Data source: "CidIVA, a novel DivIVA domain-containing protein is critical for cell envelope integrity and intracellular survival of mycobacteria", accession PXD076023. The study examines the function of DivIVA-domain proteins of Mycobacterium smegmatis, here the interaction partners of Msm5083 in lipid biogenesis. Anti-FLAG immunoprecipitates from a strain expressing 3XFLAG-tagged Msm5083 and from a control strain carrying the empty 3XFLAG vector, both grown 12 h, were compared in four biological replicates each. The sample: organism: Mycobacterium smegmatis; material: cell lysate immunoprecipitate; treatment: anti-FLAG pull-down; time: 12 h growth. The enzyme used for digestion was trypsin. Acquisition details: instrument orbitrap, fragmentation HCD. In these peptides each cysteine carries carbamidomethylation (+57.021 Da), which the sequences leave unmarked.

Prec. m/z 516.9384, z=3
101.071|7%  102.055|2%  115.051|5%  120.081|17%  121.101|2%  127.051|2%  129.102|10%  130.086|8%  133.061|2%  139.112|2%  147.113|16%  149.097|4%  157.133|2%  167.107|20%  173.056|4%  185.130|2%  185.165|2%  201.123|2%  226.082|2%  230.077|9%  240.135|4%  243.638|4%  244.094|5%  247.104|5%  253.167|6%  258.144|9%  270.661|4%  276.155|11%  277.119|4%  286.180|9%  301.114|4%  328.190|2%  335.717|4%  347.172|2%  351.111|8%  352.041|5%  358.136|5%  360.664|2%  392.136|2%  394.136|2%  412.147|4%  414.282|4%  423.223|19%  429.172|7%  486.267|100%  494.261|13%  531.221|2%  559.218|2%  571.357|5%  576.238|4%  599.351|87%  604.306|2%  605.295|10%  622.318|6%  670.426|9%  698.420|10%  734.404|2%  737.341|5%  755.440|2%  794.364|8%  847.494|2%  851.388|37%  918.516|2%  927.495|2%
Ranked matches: {"LRTDLVGGDQAFEK": "almost certain, 99%"}
PTMs: none
Theoretical neutral mass: 1547.7944 Da
Intensity explained: 80%
Cleavages seen: 10 of 13
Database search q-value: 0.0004
Measured neutral mass: 1547.793 Da
Stretches of unproven order: L1-D4
Labelled peaks:
147.11	y1
276.16	y2
423.22	y3
494.26	y4
622.32	y5
737.34	y6
794.36	y7
851.39	y8
486.27	b4
243.64	b4^2+
599.35	b5
698.42	b6
755.44	b7
927.50	b9
129.10	y1-H2O
130.09	y1-NH3
258.14	y2-H2O
604.31	y5-H2O
605.30	y5-NH3
360.66	y6-NH3^2+
253.17	b2-NH3
571.36	a5
670.43	a6
115.05	internal-GG
173.06	internal-GD
230.08	internal-GGD
244.09	internal-DQ
277.12	internal-FE
301.11	internal-GDQ
347.17	internal-QAF
358.14	internal-GGDQ
101.07	immonium Q
102.06	immonium E
120.08	immonium F